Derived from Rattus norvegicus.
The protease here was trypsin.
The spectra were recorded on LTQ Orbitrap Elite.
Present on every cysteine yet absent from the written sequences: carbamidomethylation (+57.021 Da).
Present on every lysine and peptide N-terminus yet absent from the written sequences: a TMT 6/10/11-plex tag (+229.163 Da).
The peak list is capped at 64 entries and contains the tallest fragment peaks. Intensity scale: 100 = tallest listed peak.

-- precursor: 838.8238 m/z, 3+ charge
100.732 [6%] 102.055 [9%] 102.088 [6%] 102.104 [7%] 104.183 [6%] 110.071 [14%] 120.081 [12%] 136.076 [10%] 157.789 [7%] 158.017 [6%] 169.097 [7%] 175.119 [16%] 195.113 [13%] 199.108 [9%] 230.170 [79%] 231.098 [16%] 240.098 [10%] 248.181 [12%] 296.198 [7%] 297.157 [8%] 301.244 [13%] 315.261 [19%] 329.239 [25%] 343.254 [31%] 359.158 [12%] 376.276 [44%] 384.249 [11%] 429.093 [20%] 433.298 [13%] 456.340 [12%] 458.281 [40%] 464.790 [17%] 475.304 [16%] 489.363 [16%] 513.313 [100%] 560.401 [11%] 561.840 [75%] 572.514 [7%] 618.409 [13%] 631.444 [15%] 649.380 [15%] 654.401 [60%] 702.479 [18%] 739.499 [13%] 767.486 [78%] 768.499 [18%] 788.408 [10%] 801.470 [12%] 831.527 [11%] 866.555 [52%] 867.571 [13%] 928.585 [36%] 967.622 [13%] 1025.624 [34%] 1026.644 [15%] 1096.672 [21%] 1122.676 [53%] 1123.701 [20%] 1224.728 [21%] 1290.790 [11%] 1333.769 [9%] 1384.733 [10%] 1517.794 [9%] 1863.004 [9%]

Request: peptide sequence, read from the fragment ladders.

The neutral mass is 2513.450 Da for the 3+ precursor at m/z 838.8238.

Stepping through the y ions from the C-terminus, beginning from water plus a proton (19.018):
y1 376.276: +357.258 = K(+229.16)
y2 489.363: +113.087 = L/I
y3 560.401: +71.038 = A
y4 631.444: +71.043 = A
y5 702.479: +71.035 = A
y6 831.527: +129.048 = E
y7 928.585: +97.058 = P
y8 1025.624: +97.039 = P
y9 1122.676: +97.052 = P
The gap from the last y ion to the whole peptide (MH+) is 1391.78, which corresponds to an unresolved gap

The b series is read from the N-terminus and starts from a proton (1.007):
b1 329.239: +328.232 = V with the terminal +229.16
b2 458.281: +129.042 = E
b4 654.401: +196.120 = a gap that may be P + V (this step gives no order)
b5 767.486: +113.085 = L/I
b6 866.555: +99.069 = V

b 866.555 plus y 1122.676 differs from the neutral mass plus two protons by 526.23 = an unresolved gap

Partial sequence: VE[196.120]LV[526.23]PPPEAAALK. Mass does not tell L from I, so L stands for either.

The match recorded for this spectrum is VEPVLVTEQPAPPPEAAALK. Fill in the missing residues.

The gap of 196.120 is PV, calculated 196.121.
The gap of 526.23 is TEQPA, calculated 526.239.
The whole peptide comes to 2513.451 Da, against 2513.450 measured.

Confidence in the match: secure
Peak assignments: 102.055: imm E; 169.097: int PA; 195.113: int PP; 230.170: intact tag; 231.098: int TE; 297.157: int QPA; 301.244: a1; 329.239: b1; 359.158: int TEQ; 376.276: y1; 458.281: b2; 464.790: y7^2; 489.363: y2; 513.313: y8^2; 560.401: y3; 561.840: y9^2; 631.444: y4; 654.401: b4; 702.479: y5; 739.499: a5; 767.486: b5; 831.527: y6; 866.555: b6; 928.585: y7; 1025.624: y8; 1122.676: y9; 1224.728: b9